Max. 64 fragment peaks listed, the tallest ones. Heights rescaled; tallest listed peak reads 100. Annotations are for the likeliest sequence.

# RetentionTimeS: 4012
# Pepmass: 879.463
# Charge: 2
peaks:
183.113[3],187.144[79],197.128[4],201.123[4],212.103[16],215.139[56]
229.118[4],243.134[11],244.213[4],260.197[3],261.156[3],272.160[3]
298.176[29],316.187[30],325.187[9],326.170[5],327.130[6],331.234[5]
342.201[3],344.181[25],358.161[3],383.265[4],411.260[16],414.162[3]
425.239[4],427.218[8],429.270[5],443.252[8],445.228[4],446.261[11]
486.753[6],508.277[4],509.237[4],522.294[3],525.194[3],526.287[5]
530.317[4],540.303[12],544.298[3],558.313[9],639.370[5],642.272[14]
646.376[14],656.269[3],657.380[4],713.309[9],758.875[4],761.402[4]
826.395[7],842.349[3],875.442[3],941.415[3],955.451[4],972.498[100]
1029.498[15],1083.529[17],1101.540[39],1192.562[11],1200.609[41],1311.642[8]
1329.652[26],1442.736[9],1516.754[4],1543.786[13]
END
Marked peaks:
y2 +IK	260.197
y3 +A	331.234
y4 +D	446.261
y6 +SI	646.376
y7 +D	761.402
y8 +N	875.442
y9 +P	972.498
y9++	486.753
y10 +E	1101.540
y11 +V	1200.609
y12 +E	1329.652
y13 +L	1442.736
y14 +T	1543.786
b2 +TI	215.139
b3 +T	316.187
b4 +L	429.270
b5 +E	558.313
b6 +V	657.380
y10-H2O	1083.529
y12-H2O	1311.642
b2-H2O	197.128
b3-H2O	298.176
b4-H2O	411.260
b5-H2O	540.303
b6-H2O	639.370
a2	187.144
a5	530.317
internal SI-H2O	183.113
internal SI	201.123
internal PN	212.103
internal EV	229.118
internal LE	243.134
internal VEP	326.170
internal PND	327.130
internal LEV	342.201
internal TLE	344.181
internal EVE	358.161
internal PNDS	414.162
internal TLEV	443.252
internal PNDSID	642.272
Ranked matches: {"TITLEVEPNDSIDAIK": "secure"}
Modified residues: none; Formula: C76H128N18O29; Calculated monoisotopic mass: 1756.9095 Da; Matched intensity: 84%; Bonds covered: 12 of 15; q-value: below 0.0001; Neutral mass: 1756.911 Da; Residues whose order the peaks leave open: T1-I2, S11-I12, I15-K16

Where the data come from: Origin (species): Entamoeba histolytica HM-1:IMSS. The sample: strain: HM-1:IMSS; material: trophozoites; genotype: empty vector (pEhEx-HA mock); treatment: DSP crosslinking; medium: BIS medium; extract: anti-HA co-immunoprecipitation eluate. The proteins were cleaved with trypsin. Tandem mass spectra were obtained on Orbitrap Fusion Lumos.